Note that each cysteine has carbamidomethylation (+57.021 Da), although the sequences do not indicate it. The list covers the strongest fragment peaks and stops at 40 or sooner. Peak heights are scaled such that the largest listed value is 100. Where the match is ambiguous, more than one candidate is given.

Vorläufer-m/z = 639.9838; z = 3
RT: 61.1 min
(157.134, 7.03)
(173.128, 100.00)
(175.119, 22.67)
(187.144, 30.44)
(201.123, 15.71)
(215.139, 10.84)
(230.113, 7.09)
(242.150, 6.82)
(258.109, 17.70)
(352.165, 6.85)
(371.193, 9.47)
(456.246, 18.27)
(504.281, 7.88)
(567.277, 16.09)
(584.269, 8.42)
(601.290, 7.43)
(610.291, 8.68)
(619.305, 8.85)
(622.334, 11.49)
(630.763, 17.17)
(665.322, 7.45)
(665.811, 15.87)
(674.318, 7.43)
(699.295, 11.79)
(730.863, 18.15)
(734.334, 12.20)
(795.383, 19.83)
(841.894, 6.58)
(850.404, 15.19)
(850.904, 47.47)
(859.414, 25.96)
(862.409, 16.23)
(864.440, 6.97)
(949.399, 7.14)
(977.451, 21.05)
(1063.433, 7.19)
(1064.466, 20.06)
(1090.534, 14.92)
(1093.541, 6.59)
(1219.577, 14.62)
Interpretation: SIQEIQELDKDDESLR
Est. probability: 99%
Modifications: none | Theoretical neutral mass: 1916.9327 Da | Error: -1.6 ppm | Bonds covered: 11 of 15 | Neutral mass: 1916.930 Da
Peak assignments:
173.128 a2
175.119 y1
201.123 b2
230.113 int QE-CO
242.150 int IQ
258.109 int QE
371.193 int IQE
504.281 y4
601.290 y5-H2O
610.291 y10²⁺
619.305 y5
665.322 y11-H2O²⁺
665.811 y11-NH3²⁺
674.318 y11²⁺
730.863 y12²⁺
734.334 y6
795.383 y13²⁺
850.404 y14-H2O²⁺
850.904 y14-NH3²⁺
859.414 y14²⁺
977.451 y8
1090.534 y9
1219.577 y10

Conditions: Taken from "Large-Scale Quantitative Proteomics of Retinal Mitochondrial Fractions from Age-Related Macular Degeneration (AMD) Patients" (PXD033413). Sample organism: Homo sapiens. Protein cleavage by trypsin. For these measurements the instrument was Orbitrap Fusion Lumos.